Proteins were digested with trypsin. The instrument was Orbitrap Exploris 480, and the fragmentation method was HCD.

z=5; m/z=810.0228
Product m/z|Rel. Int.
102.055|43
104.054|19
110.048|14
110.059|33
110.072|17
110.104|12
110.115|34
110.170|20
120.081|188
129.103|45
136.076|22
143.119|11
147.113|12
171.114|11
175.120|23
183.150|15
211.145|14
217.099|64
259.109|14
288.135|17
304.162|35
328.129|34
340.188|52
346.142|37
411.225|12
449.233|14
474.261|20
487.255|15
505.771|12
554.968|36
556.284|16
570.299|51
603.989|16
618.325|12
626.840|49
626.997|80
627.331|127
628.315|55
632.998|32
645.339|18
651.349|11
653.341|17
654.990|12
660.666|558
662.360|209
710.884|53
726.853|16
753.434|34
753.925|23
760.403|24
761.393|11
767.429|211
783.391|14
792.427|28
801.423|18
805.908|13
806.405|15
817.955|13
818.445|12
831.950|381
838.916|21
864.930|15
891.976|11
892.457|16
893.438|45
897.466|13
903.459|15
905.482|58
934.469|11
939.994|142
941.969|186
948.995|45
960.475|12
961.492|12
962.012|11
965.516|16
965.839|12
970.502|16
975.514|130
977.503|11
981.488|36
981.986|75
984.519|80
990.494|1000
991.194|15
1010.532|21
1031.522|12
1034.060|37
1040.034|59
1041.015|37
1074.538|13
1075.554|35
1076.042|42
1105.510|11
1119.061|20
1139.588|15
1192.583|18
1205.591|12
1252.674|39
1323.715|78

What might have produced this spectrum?
LRDFIDHLEIAPIEFSAVPPGYLFEAGRHQPPEER
Probability: 99%
Alternative assignments: nothing close

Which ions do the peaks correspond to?
imm E (102.055); imm H (110.072); imm F (120.081); imm Y (136.076); int. AV-28 (143.119); int. AV (171.114); y1 (175.120); int. PI-28 (183.150); int. PI (211.145); y2 (304.162); int. PIE (340.188); int. EIAP (411.225); b7^2 (449.233); b12^3 (474.261); int. PIEF (487.255); b8^2 (505.771); b14^3 (554.968); b9^2 (570.299); b15^3 (603.989); b10-17^2 (618.325); b10^2 (626.840); y16^3 (628.315); b16^3 (632.998); y17^3 (660.666); b11^2 (662.360); b12^2 (710.884); y12^2 (726.853); b6 (760.403); b13^2 (767.429); y13^2 (783.391); b14^2 (831.950); y14^2 (864.930); y15^2 (893.438); b7 (897.466); b15^2 (905.482); b16-18^2 (939.994); y16^2 (941.969); b16^2 (948.995); b17-18^2 (975.514); y17-18^2 (981.488); y17-17^2 (981.986); b17^2 (984.519); y17^2 (990.494); b18^2 (1034.060); y18^2 (1040.034); y19^2 (1075.554); y20^2 (1119.061); b9 (1139.588); y21^2 (1192.583); b10 (1252.674); b11 (1323.715)

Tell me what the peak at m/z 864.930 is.
The ion observed at m/z 864.930 is y14^2. It represents the last 14 residues (YLFEAGRHQPPEER), charge 2+.